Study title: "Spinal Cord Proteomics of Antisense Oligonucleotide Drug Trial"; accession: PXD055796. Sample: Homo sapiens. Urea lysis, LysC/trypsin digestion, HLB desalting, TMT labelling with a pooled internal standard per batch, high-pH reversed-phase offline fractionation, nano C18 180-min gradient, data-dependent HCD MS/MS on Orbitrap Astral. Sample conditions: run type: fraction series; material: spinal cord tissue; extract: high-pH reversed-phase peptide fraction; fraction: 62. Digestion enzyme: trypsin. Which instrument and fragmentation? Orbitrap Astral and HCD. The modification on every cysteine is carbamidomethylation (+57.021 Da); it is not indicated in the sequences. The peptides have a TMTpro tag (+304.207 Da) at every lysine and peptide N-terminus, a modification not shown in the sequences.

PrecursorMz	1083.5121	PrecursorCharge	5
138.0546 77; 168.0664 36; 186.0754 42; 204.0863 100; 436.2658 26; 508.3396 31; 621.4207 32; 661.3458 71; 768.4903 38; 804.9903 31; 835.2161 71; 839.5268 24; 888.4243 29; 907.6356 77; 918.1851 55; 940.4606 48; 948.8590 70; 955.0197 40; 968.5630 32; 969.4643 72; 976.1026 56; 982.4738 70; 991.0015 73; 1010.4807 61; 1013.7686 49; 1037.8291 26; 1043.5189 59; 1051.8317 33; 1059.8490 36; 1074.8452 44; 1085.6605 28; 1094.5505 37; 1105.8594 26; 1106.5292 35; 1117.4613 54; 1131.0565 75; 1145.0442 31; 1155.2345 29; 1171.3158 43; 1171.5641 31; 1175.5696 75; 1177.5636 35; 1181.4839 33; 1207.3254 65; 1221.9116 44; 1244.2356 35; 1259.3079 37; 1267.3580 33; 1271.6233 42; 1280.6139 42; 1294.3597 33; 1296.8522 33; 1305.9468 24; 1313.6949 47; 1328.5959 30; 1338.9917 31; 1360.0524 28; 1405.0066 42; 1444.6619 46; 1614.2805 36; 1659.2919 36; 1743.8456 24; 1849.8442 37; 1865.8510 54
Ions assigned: 138.0546 -> oxonium HexNAc fragment | 168.0664 -> oxonium HexNAc-2H2O | 186.0754 -> oxonium HexNAc-H2O | 204.0863 -> oxonium HexNAc | 436.2658 -> b5 2+ | 508.3396 -> y2 | 621.4207 -> y3 | 768.4903 -> y4 | 839.5268 -> y5 | 940.4606 -> Y4 5+ | 968.5630 -> y6 | 991.0015 -> b15 2+ | 1043.5189 -> Y1 4+
Peptide call: VVRPDSELGERPPEDNQSFQYDHEAFLGK with an N-glycan of about 1445 Da, composition not settled, taking the precursor as the M+1 isotope peak
Confidence in the match: high, 90%
Neutral mass: 5412.524 Da